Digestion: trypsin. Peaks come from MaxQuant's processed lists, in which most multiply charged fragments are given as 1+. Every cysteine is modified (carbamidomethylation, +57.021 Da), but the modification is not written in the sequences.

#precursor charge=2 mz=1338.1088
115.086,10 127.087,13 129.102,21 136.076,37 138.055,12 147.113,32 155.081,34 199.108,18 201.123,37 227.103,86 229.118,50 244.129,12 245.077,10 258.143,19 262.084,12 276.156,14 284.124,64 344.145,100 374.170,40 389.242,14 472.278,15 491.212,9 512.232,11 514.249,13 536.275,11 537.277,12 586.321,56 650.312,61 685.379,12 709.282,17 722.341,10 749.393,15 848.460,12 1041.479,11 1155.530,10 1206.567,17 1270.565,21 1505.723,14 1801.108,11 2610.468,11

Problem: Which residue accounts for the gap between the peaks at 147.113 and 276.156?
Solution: That is a gap of 129.043, so it matches glutamate (E) (residue mass 129.043).

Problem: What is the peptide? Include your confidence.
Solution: VEDLGPEFGYDALNNEYVNM(ox)IEK
Chance of being right: 0.99

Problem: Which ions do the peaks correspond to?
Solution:
147.113 → y1
276.156 → y2
389.242 → y3
536.275 → y4
650.312 → y5
749.393 → y6
1041.479 → y8
1155.530 → y9
229.118 → b2
344.145 → b3
514.249 → b5
129.102 → y1-H2O
258.143 → y2-H2O
472.278 → y4-CH4SO
586.321 → y5-CH4SO
722.341 → b7-H2O
201.123 → a2
127.087 → int. GP-CO
155.081 → int. GP
199.108 → int. PE-CO
227.103 → int. PE
245.077 → int. ED
262.084 → int. NM(ox)
284.124 → int. GPE
374.170 → int. PEF
709.282 → int. PEFGYD
136.076 → Imm-Y

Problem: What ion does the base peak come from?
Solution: Peak at m/z 344.145, assigned b3: the first 3 residues (VED), charge 1+.

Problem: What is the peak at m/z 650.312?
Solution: The ion at m/z 650.312 is y5, corresponding to the last 5 residues (NMIEK), charge 1+.